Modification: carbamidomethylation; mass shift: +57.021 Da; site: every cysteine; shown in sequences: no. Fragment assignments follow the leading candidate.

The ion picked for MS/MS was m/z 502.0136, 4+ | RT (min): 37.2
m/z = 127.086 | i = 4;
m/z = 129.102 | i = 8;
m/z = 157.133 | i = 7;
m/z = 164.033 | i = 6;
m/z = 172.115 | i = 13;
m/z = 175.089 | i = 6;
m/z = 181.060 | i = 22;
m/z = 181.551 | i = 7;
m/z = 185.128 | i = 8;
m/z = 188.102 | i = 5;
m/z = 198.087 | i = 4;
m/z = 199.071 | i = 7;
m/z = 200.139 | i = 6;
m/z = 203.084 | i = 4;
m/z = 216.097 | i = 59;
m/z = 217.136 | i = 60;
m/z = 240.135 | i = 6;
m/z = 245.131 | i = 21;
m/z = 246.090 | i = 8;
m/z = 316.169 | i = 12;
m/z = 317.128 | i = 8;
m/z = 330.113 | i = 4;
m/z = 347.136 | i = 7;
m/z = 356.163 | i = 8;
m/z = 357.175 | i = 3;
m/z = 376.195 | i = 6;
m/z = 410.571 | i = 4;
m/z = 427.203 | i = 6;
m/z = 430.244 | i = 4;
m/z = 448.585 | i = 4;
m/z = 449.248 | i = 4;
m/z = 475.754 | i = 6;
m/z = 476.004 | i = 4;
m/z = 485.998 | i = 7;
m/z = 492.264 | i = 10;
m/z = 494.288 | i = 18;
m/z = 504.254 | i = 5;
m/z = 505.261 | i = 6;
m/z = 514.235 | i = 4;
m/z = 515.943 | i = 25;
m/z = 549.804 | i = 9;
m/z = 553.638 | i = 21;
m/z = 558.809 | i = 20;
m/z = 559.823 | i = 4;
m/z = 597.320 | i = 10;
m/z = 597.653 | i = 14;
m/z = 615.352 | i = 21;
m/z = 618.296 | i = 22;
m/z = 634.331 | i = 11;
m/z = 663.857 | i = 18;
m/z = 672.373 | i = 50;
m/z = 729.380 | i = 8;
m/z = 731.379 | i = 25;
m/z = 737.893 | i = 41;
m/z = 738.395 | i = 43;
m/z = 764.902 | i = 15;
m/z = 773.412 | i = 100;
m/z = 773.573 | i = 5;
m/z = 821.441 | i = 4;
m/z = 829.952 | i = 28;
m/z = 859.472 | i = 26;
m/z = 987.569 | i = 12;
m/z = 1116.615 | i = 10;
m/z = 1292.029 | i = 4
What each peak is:
- 376.195: y3
- 504.254: y4
- 618.296: y5
- 731.379: y6
- 859.472: y7
- 430.244: y7^2+
- 987.569: y8
- 494.288: y8^2+
- 1116.615: y9
- 558.809: y9^2+
- 615.352: y10^2+
- 410.571: y10^3+
- 672.373: y11^2+
- 448.585: y11^3+
- 737.893: y12^2+
- 492.264: y12^3+
- 773.412: y13^2+
- 515.943: y13^3+
- 829.952: y14^2+
- 553.638: y14^3+
- 597.320: y15^3+
- 216.097: b2
- 347.136: b3
- 549.804: y9-18^2+
- 663.857: y11-17^2+
- 729.380: y12-17^2+
- 764.902: y13-17^2+
- 821.441: y14-17^2+
- 198.087: b2-18
- 199.071: b2-17
- 330.113: b3-17
- 514.235: b5-17
- 188.102: a2
- 157.133: int LA-28
- 175.089: int AM-28
- 185.128: int LA
- 203.084: int AM
- 217.136: int ML-28
- 245.131: int ML
- 246.090: int MN
- 316.169: int MLA
- 317.128: int AMN
- 357.175: int NIE
- 597.653: y15^3+ iso1
- 738.395: y12^2+ iso1
Candidate peptides: {"SQMLAMNIEKKLNQNSR": "99%"}
Modified residues: none | Elemental formula: C82H145N27O27S2 | Precursor mass error: +0.4 ppm | Intensity explained: 86% | Bond coverage: 13 of 16 | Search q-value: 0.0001 | Neutral mass: 2004.025 Da

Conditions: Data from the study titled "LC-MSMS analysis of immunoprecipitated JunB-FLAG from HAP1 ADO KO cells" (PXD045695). Sample origin: Homo sapiens. Sample conditions: strain: HAP1; material: cells; genotype: ADO knockout, transfected with JUNB-FLAG plasmid; health: chronic myelogenous leukemia derived cell line; treatment: non-targeting control siRNA; dose: 25 nM siRNA; medium: IMDM; extract: JUNB-FLAG immunoprecipitation (Flag-Trap), Arg-C digest. The instrument in this experiment was Orbitrap Eclipse; ions were fragmented by HCD.